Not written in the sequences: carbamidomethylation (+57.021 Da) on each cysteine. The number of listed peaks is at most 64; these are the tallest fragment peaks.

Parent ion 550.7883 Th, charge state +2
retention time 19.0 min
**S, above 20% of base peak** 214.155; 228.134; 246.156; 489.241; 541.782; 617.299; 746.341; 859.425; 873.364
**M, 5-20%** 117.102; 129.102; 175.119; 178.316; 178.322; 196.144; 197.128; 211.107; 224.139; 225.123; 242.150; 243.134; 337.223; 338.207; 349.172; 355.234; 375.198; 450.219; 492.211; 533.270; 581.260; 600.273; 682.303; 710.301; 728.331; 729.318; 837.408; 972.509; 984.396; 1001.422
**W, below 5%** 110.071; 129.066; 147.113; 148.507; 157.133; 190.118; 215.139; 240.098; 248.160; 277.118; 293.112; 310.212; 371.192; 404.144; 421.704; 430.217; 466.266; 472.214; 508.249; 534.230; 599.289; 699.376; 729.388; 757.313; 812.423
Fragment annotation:
y1: 175.119
y2: 246.156
y3: 375.198
y4: 489.241
y5: 617.299
y6: 746.341
y7: 859.425
y7++: 430.217
y8: 972.509
b2: 242.150
b3: 355.234
y4-NH3: 472.214
y5-H2O: 599.289
y5-NH3: 600.273
y6-H2O: 728.331
y6-NH3: 729.318
y7-NH3++: 421.704
b2-H2O: 224.139
b2-NH3: 225.123
b3-H2O: 337.223
b3-NH3: 338.207
b4-H2O: 466.266
b7-H2O: 837.408
a2: 214.155
precursor-H2O++: 541.782
LE-CO internal: 215.139
LE internal: 243.134
LEQ internal: 371.192
Leading candidate: QLLEQNEAR, probability 0.99
Mods: none
Precursor mass error: -0.1 ppm
Stretches of unproven order: none

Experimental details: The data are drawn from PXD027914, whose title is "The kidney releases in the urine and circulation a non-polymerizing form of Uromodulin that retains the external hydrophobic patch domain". Sample conditions: organism: Homo sapiens; method: Orbitrap Fusion Lumos, trypsin digest, EThcD. The digest was prepared with trypsin. Precursors were fragmented using HCD.